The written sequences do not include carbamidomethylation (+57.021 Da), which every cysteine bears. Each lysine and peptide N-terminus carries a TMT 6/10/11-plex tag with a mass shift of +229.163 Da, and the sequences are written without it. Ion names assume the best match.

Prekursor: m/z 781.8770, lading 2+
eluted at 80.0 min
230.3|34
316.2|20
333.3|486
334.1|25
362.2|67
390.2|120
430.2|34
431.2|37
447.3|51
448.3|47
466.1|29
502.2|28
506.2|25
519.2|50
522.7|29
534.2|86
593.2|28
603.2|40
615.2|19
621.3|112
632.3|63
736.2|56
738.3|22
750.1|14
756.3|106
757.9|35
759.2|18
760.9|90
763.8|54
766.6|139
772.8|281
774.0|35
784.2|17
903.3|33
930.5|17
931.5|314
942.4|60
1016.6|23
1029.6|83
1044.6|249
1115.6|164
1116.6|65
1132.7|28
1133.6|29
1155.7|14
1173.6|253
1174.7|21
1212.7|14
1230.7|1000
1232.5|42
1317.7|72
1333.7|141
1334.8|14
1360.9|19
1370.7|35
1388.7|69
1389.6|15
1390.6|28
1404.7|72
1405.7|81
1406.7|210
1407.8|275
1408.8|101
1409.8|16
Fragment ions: 1230.7: b9+ | 333.3: y3+ | 931.5: b6+ | 772.8: parent-H2O++ | 1173.6: y11+ | 1044.6: b7+ | 1115.6: b8+ | 390.2: b1+ | 621.3: b4+ | 756.3: a5+ | 534.2: b3+ | 1029.6: y9+ | 1317.7: b10+ | 1388.7: b11+ | 362.2: a1+ | 632.3: y6+ | 942.4: y8+ | 447.3: b2+ | 519.2: y5+ | 448.3: y4+ | 603.2: b4-H2O+ | 431.2: y4-NH3+ | 1370.7: b11-H2O+ | 502.2: y5-NH3+ | 1016.6: a7+ | 1174.7: y11+ 13C | 316.2: y3-NH3+ | 1389.6: b11+ 13C | 1155.7: y11-H2O+ | 1212.7: b9-H2O+
Peptide call: CGSSYFLADSAR (very high, 99%)
Monoisotopic mass: 1561.7398 Da
Bonds covered: 10 of 11
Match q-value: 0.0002
Taxon: Paratrimastix pyriformis
Observed mass: 1561.739 Da
Order taken from the database: Y5-F6

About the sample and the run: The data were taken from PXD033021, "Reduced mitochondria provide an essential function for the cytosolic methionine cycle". Organism: Paratrimastix pyriformis. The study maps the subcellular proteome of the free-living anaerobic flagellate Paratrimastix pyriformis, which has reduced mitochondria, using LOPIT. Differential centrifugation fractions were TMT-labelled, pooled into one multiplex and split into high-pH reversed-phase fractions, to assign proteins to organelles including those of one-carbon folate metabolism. The protease used was trypsin. MS2 spectra: CID, acquired on Orbitrap Fusion. The fragment scans are low resolution (about ±0.5 m/z).